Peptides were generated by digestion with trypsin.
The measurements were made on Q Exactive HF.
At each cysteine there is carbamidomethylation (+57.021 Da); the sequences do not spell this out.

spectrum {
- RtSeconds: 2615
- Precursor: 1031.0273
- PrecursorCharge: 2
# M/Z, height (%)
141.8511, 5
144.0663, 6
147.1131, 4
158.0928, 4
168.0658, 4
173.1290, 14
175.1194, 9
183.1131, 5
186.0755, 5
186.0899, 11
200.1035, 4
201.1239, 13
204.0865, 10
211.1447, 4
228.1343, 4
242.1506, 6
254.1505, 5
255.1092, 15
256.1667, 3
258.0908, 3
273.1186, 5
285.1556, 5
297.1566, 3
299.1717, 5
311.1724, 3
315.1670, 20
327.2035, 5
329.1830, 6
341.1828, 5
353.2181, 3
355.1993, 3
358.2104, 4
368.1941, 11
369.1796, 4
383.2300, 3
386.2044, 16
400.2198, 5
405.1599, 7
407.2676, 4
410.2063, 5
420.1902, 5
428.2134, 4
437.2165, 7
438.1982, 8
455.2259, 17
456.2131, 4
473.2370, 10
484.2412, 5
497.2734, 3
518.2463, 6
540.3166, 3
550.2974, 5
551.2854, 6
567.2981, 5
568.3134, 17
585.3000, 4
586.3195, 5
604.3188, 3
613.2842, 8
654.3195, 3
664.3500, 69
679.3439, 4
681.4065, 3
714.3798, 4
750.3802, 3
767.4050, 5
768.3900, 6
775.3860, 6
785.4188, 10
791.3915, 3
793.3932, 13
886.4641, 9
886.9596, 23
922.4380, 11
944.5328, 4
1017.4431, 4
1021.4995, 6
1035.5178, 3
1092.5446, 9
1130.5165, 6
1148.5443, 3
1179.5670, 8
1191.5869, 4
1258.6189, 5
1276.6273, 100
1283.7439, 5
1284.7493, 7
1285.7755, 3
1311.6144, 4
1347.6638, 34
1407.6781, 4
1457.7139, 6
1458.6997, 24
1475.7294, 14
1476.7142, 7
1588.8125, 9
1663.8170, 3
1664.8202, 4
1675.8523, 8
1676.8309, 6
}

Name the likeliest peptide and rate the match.
SLNASIQAPSGLEEPCFLK 99%

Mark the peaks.
* 1276.6273 = y_11+
* 664.3500 = y_5+
* 1347.6638 = y_12+
* 1458.6997 = y_13-NH3+
* 315.1670 = b_3+
* 455.2259 = b_5-H2O+
* 568.3134 = b_6-H2O+
* 386.2044 = b_4+
* 255.1092 = int NAS-H2O
* 1475.7294 = y_13+
* 173.1290 = a_2+
* 201.1239 = b_2+
* 793.3932 = y_6+
* 186.0899 = int NA
* 922.4380 = y_7+
* 368.1941 = b_4-H2O+
* 785.4188 = b_8+
* 473.2370 = b_5+
* 1092.5446 = y_9+
* 1588.8125 = y_14+
* 613.2842 = int PSGLEE
* 1675.8523 = y_15+
* 1179.5670 = y_10+
* 405.1599 = int PCF
* 775.3860 = y_6-H2O+
* 242.1506 = int IQ
* 1457.7139 = y_13-H2O+
* 329.1830 = int SIQ
* 768.3900 = b_8-NH3+
* 518.2463 = int PCFL
* 567.2981 = y_4+
* 273.1186 = int NAS
* 183.1131 = b_2-H2O+
* 767.4050 = b_8-H2O+
* 400.2198 = int ASIQ
* 586.3195 = b_6+
* 299.1717 = int LNA
* 1258.6189 = y_11-H2O+
* 484.2412 = int PSGLE
* 147.1131 = y_1+
* 358.2104 = a_4+
* 200.1035 = int QA
* 228.1343 = int LN
* 714.3798 = b_7+
* 456.2131 = b_5-NH3+
* 158.0928 = int NA-CO
* 369.1796 = b_4-NH3+
* 407.2676 = y_3+
* 355.1993 = int PSGL
* 311.1724 = int SIQ-H2O
* 258.0908 = int PC
* 1035.5178 = y_8+
* 297.1566 = b_3-H2O+